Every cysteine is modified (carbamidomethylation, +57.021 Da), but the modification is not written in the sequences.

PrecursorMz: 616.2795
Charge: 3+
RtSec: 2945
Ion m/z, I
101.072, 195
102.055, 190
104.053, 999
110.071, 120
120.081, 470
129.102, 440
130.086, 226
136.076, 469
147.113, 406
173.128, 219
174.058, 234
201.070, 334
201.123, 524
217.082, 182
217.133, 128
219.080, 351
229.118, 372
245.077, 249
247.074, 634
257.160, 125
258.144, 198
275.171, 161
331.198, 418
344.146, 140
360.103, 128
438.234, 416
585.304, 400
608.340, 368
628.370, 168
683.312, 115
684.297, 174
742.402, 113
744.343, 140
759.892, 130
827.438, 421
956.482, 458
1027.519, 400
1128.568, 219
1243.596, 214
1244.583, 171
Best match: unidentified
Observed mass: 1845.817 Da

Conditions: The sample derives from Homo sapiens. Conditions of this sample: extract: diGly (K-epsilon-GG) ubiquitin remnant enrichment; method: triplex SILAC (light/medium/heavy), basic reversed-phase fractionation, Q Exactive; silac mix: light DMSO, medium lenalidomide 1 uM, heavy lenalidomide 10 uM; fraction: 4. MS2 fragmentation method: HCD.